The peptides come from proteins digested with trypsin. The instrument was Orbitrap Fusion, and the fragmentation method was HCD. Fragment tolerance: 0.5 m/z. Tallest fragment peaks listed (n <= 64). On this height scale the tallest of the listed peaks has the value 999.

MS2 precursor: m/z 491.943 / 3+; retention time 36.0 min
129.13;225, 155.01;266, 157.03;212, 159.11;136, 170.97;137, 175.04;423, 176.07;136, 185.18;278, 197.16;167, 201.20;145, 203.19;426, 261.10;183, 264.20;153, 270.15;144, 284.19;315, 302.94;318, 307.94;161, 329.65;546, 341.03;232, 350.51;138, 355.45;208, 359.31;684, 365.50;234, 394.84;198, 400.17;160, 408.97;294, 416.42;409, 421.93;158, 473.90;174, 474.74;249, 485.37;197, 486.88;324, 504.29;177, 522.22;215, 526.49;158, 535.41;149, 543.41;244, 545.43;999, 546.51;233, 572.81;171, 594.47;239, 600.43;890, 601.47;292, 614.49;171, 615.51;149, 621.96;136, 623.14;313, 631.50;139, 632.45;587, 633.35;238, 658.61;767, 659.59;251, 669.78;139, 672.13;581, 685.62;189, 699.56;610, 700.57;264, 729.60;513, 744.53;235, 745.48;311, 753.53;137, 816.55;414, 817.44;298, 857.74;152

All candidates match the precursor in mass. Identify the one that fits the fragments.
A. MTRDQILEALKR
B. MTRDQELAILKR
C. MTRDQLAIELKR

Best fit: C
How many b and y ions match? 13 for A, 10 for B and 17 for C.

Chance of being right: 0.99
Peak assignments: 175.04 y1, 416.42 y3, 545.43 y4, 658.61 y5, 729.60 y6, 365.50 y6(2+), 421.93 y7(2+), 543.41 y9(2+), 672.13 y11(2+), 504.29 b4, 632.45 b5, 745.48 b6, 816.55 b7, 408.97 b7(2+), 546.51 y4 isotope, 633.35 b5 isotope, 659.59 y5 isotope